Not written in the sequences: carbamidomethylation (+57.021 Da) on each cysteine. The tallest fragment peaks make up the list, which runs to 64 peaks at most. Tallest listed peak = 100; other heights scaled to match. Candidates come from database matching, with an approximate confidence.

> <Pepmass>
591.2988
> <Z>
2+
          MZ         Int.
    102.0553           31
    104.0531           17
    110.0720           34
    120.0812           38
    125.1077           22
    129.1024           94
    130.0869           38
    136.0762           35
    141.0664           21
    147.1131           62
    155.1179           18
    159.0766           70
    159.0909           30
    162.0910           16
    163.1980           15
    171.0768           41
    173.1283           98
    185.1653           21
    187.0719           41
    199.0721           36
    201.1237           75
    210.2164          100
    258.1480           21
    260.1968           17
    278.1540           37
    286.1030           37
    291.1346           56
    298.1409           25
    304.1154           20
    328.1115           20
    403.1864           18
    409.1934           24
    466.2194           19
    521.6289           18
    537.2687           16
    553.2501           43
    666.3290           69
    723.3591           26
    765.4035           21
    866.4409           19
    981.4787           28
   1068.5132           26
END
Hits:
#1 LSDTVISGMMK	99%
Mods: none
Calculated monoisotopic mass: 1180.5832 Da
Error: -0.1 ppm
Explained intensity: 51%
Bonds covered: 10 of 10
From protein: ABC-type transporter, periplasmic component: PAAT family (H16_A0472, Q0KEE9)
Protein positions: 245-255
Organism: Cupriavidus necator
Observed mass: 1180.583 Da
Interpreted peaks:
104.0531,Imm-M
129.1024,y1-H2O
130.0869,y1-NH3
147.1131,y1
173.1283,a2
201.1237,b2
278.1540,y2
286.1030,internal SDT-H2O
298.1409,b3-H2O
304.1154,internal SDT
403.1864,internal SDTV
409.1934,y3
466.2194,y4
553.2501,y5
666.3290,y6
765.4035,y7
866.4409,y8
981.4787,y9
1068.5132,y10

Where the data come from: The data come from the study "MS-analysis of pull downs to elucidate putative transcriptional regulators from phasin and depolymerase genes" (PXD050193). Biological source: Cupriavidus necator H16. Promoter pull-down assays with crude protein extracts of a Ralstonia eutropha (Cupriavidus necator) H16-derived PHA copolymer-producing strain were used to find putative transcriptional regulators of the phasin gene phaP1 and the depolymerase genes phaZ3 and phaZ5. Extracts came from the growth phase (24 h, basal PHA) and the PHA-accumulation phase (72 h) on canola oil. Experimental condition: strain: Re2058/pCB113 (derived from H16); material: promoter pull-down eluate from crude protein extract; medium: mineral salts medium with canola oil and urea; treatment: promoter DNA pull-down. The digestion used trypsin. Data acquired on Q Exactive HF. Fragment m/z values are singly charged equivalents where a charge could be assigned, and as recorded otherwise.